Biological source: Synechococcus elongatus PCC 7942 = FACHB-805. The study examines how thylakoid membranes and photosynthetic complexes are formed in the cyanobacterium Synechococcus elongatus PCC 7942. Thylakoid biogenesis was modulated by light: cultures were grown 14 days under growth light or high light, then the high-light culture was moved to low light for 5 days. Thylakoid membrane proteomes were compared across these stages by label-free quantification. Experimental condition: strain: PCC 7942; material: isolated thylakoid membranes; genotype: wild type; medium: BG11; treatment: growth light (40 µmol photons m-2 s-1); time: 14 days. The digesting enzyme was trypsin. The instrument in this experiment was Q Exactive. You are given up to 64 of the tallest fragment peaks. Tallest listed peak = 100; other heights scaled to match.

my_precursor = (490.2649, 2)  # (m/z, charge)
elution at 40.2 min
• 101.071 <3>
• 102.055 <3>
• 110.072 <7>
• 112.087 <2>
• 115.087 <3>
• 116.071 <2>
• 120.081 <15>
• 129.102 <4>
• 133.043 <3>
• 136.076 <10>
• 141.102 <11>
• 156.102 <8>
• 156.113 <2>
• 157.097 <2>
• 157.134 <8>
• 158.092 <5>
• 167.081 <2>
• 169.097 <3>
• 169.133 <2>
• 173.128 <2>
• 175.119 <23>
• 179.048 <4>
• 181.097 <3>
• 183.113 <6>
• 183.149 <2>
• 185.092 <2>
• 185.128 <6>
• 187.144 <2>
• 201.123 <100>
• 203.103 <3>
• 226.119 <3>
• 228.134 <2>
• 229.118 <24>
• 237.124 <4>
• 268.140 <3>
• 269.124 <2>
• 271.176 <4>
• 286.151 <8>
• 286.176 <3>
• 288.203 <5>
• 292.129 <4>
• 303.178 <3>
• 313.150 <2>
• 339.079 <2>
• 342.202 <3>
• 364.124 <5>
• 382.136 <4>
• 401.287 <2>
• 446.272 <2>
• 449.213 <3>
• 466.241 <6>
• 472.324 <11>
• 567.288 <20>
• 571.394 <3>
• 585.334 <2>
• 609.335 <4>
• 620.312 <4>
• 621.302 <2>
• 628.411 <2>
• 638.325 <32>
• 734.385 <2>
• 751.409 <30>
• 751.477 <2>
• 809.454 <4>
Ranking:
#1 DILATYQR (prob. 0.99)
Mods: none
Chemical formula: C43H70N12O14
Calculated monoisotopic mass: 978.5134 Da
Mass error: +1.8 ppm
Matched intensity: 66%
Cleavages seen: 6 of 7
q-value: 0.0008
Stretches of unproven order: D1-I2
Peak labels: {"175.119": "y1 +R", "303.178": "y2 +Q", "466.241": "y3 +Y", "567.288": "y4 +T", "638.325": "y5 +A", "751.409": "y6 +L", "229.118": "b2 +DI", "342.202": "b3 +L", "158.092": "y1-NH3", "286.151": "y2-NH3", "449.213": "y3-NH3", "620.312": "y5-H2O", "621.302": "y5-NH3", "734.385": "y6-NH3", "201.123": "a2", "157.134": "internal LA-CO", "185.128": "internal LA", "286.176": "internal LAT", "292.129": "internal YQ", "101.071": "immonium Q", "112.087": "immonium R-NH3", "136.076": "immonium Y"}